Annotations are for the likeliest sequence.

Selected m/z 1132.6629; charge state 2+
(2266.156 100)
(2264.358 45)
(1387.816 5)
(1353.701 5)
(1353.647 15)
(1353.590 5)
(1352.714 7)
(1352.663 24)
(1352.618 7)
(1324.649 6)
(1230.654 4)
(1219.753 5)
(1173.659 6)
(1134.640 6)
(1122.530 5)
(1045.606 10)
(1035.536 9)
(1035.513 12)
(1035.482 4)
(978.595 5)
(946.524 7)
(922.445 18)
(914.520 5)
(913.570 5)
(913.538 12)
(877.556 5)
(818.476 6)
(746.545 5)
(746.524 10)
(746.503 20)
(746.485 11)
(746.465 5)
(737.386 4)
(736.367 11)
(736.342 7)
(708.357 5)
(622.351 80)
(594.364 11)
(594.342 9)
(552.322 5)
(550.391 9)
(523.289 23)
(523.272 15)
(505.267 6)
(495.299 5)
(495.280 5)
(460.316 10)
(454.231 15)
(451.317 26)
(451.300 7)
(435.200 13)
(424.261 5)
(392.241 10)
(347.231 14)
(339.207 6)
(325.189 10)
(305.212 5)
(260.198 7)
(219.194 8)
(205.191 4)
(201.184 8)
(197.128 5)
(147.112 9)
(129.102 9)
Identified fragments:
622.351,b3+
451.317,y1+
523.289,b2+
746.503,y4+
594.364,a3+
1045.606,b7+
392.241,b1+
325.189,internal PVQ
550.391,y2+
946.524,b6+
818.476,b5+
505.267,b2-H2O+
1173.659,b8+
978.595,y6+
495.299,a2+
877.556,y5+
305.212,cleaved tag
1219.753,y8+
1387.816,b10+
Peptide: (itraq8)-SMVPVQVQLTMPVVK(itraq8)
Certainty: secure, 99%
Calculated mass: 2263.3257 Da | Mass error: -6.4 ppm | Bond coverage: 12 of 14 | Source protein: RCC1-like domain-containing protein (RCC1, A0ABI7ZWZ1) | Protein positions: 199-213 | Species: Felis catus | Neutral mass: 2263.311 Da | Residues whose order the peaks leave open: P4-V5, P12-V13

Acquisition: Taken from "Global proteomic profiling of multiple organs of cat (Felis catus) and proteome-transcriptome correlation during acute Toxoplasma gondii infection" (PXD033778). The sample was taken from Felis catus. Sample conditions: time: 7 days post-infection. Proteolytic enzyme: trypsin. Mass spectrometer used: TripleTOF 5600.